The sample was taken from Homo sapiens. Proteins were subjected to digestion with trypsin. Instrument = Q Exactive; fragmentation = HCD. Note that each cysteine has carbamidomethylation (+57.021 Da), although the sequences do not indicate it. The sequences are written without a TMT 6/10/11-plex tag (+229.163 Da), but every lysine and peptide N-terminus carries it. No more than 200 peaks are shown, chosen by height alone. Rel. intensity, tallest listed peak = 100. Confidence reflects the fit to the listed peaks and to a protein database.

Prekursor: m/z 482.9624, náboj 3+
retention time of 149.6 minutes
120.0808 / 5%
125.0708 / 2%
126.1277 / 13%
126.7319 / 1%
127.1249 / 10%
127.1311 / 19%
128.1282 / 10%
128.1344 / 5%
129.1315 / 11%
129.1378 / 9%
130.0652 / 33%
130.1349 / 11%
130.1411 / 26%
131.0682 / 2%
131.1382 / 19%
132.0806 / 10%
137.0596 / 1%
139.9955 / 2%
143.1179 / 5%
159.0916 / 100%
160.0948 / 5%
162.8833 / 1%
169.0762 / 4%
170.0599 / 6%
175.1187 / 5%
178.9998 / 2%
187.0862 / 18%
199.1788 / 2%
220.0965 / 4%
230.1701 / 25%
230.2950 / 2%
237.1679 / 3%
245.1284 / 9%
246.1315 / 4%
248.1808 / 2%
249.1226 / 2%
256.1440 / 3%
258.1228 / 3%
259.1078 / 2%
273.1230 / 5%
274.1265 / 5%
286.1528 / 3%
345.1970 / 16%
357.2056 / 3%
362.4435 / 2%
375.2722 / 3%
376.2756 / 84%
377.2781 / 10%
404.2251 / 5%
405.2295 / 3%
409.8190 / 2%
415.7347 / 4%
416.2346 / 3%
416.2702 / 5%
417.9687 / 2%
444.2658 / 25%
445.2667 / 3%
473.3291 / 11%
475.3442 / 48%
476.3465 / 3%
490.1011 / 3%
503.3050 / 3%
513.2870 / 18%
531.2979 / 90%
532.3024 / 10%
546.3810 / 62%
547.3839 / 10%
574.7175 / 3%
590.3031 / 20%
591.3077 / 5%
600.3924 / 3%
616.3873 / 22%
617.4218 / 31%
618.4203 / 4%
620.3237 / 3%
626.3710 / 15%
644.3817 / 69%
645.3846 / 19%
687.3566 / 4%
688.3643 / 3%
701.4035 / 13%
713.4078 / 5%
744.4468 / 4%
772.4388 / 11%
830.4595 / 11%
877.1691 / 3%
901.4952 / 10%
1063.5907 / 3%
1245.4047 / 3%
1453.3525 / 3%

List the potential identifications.
1) DVSLWAAVK	0.99

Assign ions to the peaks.
m/z 126.1277: reporter
m/z 127.1249: reporter
m/z 127.1311: reporter
m/z 128.1282: reporter
m/z 128.1344: reporter
m/z 129.1315: reporter
m/z 129.1378: reporter
m/z 130.1349: reporter
m/z 130.1411: reporter
m/z 131.1382: reporter
m/z 159.0916: imm. W
m/z 160.0948: imm. W isotope
m/z 230.1701: intact tag
m/z 258.1228: int(WA)
m/z 345.1970: b1
m/z 376.2756: y1
m/z 377.2781: y1 isotope
m/z 416.2702: a2
m/z 444.2658: b2
m/z 445.2667: b2 isotope
m/z 475.3442: y2
m/z 476.3465: y2 isotope
m/z 503.3050: a3
m/z 513.2870: b3-H2O
m/z 531.2979: b3
m/z 532.3024: b3 isotope
m/z 546.3810: y3
m/z 547.3839: y3 isotope
m/z 600.3924: y4-NH3
m/z 616.3873: a4
m/z 617.4218: y4
m/z 618.4203: y4 isotope
m/z 626.3710: b4-H2O
m/z 644.3817: b4
m/z 645.3846: b4 isotope
m/z 830.4595: b5
m/z 901.4952: b6

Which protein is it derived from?
C1GALT1-specific chaperone 1 (C1GALT1C1, Q96EU7), residues 79 to 87.

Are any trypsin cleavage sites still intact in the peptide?
No site was missed.

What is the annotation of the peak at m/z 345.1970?
The signal at m/z 345.1970 is annotated b1: the first residue (D), charge 1+.

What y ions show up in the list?
y1, y2, y3 and y4.